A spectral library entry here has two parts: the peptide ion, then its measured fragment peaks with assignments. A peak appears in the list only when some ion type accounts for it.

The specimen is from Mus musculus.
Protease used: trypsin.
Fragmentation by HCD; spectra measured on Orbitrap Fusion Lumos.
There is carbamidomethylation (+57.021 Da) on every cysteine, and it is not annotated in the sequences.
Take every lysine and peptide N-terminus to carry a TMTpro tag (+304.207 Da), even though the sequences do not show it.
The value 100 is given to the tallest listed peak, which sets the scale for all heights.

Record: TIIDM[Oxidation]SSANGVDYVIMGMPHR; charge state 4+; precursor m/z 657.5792
110.071 8 imm H
136.076 45 imm Y
175.119 22 y1
229.118 8 internal ID
263.069 25 internal DM[Oxidation]
271.140 6 internal NGV
305.215 13 whole tag
376.155 7 internal IDM[Oxidation]
386.167 11 internal NGVD
392.204 10 y3-NH3
406.262 42 b1
409.231 45 y3
491.352 9 a2
501.335 11 b2-H2O
519.346 100 b2
540.270 11 y4
597.292 68 y5
632.430 59 b3
728.334 65 y6
747.458 64 b4
841.418 60 y7
894.494 10 b5
940.488 21 y8
1103.547 9 y9
1218.574 19 y10
1219.581 28 y10 M+1
Estimated probability: 0.99